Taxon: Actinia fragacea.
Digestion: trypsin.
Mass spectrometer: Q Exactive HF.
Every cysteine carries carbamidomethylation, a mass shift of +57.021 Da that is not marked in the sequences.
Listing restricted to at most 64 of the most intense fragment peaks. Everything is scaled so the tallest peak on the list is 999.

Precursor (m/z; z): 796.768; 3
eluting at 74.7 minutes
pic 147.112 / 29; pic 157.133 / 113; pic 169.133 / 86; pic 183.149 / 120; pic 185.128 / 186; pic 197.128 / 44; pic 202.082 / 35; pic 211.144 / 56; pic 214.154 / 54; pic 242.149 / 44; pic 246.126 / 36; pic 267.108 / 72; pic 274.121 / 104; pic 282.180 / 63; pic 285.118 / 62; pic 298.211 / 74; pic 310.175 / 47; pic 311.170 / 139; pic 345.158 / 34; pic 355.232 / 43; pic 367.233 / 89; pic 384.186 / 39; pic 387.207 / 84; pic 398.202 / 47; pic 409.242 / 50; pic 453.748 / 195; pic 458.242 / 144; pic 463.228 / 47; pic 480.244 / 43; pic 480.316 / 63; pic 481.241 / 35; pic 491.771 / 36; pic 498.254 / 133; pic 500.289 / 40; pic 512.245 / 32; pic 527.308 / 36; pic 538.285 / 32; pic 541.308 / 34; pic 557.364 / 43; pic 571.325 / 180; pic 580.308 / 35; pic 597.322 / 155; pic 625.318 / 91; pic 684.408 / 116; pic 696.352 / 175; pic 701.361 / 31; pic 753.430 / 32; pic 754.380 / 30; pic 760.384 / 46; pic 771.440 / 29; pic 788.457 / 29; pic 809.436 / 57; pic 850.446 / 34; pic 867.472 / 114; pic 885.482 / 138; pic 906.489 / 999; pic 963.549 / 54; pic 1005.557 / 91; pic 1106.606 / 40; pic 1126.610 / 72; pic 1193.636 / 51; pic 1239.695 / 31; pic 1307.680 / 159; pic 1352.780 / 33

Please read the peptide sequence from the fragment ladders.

With m/z 796.768 and charge 3+, the precursor has a neutral mass of 2387.282 Da.

y series, read from the C-terminus, beginning at water plus a proton (19.018):
y1 147.112: +128.094 = K
y2 310.175: +163.063 = Y
y3 409.242: +99.067 = V
y4 538.285: +129.043 = E
y5 625.318: +87.033 = S
y6 696.352: +71.034 = A
y7 809.436: +113.084 = L/I
y8 906.489: +97.053 = P
y9 1005.557: +99.068 = V
y10 1106.606: +101.049 = T
y11 1193.636: +87.030 = S
y12 1307.680: +114.044 = N
MH+ - last y ion: 1080.61 = a stretch of undetermined residues

b ions in order from the N-terminus, measured from a proton (1.007):
b2 185.128: +184.121 = a gap that could be A + L/I
b3 298.211: +113.083 = L/I
b4 458.242: +160.031 = C(+57.02)
b5 571.325: +113.083 = L/I
b6 684.408: +113.083 = L/I
b7 771.440: +87.032 = S
b8 885.482: +114.042 = N

Joining the ladders at b 885.482 and y 1307.680: 196.13 = a gap that could be P + V

That gives {184.121}LCLLSN{196.13}NSTVPLASEVYK; these steps do not settle the rest. Each L may be isoleucine.

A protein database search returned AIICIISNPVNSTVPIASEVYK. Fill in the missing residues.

184.121 = AI (calculated 184.121)
196.13 = PV (calculated 196.121)
Its calculated mass is 2387.277 Da, and the precursor gives 2387.282.

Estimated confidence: 0.99
Identified fragments: 906.489 [y8], 453.748 [y8++], 185.128 [b2], 571.325 [b5], 696.352 [y6], 1307.680 [y12], 597.322 [y11++], 458.242 [b4], 311.170 [int(NPV)], 885.482 [b8], 498.254 [int(PIASE)], 183.149 [int(PI-CO)], 684.408 [b6], 867.472 [b8-H2O], 157.133 [a2], 274.121 [int(IC)], 625.318 [y5], 1005.557 [y9], 169.133 [int(PV-CO)], 387.207 [int(IIC)], 298.211 [b3], 282.180 [int(PIA)], 809.436 [y7], 211.144 [int(PI)], 1193.636 [y11], 409.242 [y3], 398.202 [int(SNPV)], 310.175 [y2], 197.128 [int(PV)], 500.289 [int(IICI)], 1106.606 [y10], 246.126 [int(IC-CO)], 202.082 [int(SN)], 753.430 [b7-H2O], 538.285 [y4], 147.112 [y1], 771.440 [b7]